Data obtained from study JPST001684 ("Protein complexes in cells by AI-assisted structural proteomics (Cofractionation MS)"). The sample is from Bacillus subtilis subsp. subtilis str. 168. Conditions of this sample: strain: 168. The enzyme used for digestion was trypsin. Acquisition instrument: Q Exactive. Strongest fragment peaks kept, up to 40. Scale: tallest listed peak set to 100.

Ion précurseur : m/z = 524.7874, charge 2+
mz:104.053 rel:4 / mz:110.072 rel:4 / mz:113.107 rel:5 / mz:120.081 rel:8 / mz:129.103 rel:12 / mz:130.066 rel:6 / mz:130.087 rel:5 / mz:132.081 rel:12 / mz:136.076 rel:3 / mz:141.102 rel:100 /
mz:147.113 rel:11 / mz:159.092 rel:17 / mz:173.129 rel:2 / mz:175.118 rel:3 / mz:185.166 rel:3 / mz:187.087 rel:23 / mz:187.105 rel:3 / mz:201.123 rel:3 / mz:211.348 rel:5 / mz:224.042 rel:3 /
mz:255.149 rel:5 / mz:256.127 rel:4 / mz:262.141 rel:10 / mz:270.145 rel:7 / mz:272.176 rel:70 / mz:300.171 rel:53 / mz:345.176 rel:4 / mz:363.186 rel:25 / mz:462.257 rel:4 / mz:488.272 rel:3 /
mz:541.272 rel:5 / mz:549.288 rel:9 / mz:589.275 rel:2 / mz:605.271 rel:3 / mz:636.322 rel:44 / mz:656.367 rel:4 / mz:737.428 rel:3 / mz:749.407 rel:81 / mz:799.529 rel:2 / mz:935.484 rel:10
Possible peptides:
1) LWISSVTDK: 99%
Elemental formula: C48H77N11O15 | Monoisotopic mass: 1047.5601 Da | Error: +0.2 ppm | Cleavages seen: 8 of 8 | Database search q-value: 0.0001 | Protein match: DNA topoisomerase 3 (topB, P96583) | Measured neutral mass: 1047.560 Da | Residues the ladder does not order: none
Ion assignments: y1-H2O 129.10, y1-NH3 130.09, y1 147.11, imm(W) 159.09, int. IS-CO 173.13, int. IS 201.12, y2 262.14, a2 272.18, b2 300.17, y3-H2O 345.18, y3 363.19, y4 462.26, y5 549.29, y6 636.32, y7 749.41, y8 935.48